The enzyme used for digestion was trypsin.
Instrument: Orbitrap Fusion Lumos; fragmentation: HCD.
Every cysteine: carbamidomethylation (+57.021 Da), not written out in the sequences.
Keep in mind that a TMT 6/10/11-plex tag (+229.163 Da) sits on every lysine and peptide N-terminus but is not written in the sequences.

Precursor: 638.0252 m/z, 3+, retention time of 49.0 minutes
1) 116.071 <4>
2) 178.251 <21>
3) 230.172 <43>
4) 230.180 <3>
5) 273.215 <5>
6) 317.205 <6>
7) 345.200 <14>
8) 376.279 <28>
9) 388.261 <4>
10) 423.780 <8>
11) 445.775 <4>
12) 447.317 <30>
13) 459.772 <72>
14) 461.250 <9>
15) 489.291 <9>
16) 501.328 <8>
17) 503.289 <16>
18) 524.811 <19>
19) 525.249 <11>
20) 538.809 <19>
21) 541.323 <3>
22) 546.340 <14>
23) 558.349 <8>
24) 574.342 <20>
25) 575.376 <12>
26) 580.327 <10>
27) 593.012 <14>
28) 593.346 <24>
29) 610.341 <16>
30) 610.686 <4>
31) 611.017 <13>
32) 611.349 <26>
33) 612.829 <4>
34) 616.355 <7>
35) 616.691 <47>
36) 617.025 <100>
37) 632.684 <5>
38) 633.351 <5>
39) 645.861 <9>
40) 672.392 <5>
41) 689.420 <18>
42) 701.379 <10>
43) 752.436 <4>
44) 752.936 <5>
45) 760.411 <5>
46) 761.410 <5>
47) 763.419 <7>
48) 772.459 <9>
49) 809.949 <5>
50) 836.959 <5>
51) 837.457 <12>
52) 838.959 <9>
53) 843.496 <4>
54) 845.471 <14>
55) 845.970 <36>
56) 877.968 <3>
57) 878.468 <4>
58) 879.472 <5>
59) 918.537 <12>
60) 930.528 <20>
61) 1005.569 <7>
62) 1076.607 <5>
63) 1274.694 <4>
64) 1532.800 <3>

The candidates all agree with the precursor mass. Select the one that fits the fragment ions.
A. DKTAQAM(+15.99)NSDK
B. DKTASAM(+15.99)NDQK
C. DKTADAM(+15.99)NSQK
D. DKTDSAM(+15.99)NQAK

The answer is D, DKTDSAM(+15.99)NQAK. b and y ions matched to peaks: 2 for A, 2 for B, 2 for C and 11 for D.

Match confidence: very strong
Annotation: 230.172 (cleaved tag) | 317.205 (a1) | 345.200 (b1) | 376.279 (y1) | 447.317 (y2) | 459.772 (b4²⁺) | 503.289 (b5²⁺) | 538.809 (b6²⁺) | 558.349 (y3-NH3) | 574.342 (int. KTD) | 575.376 (y3) | 616.691 (prec-CH4SO³⁺) | 617.025 (prec-CH4SO³⁺ M+1) | 672.392 (y4-NH3) | 689.420 (y4) | 772.459 (y5-CH4SO) | 843.496 (y6-CH4SO) | 918.537 (b4) | 930.528 (y7-CH4SO) | 1005.569 (b5) | 1076.607 (b6)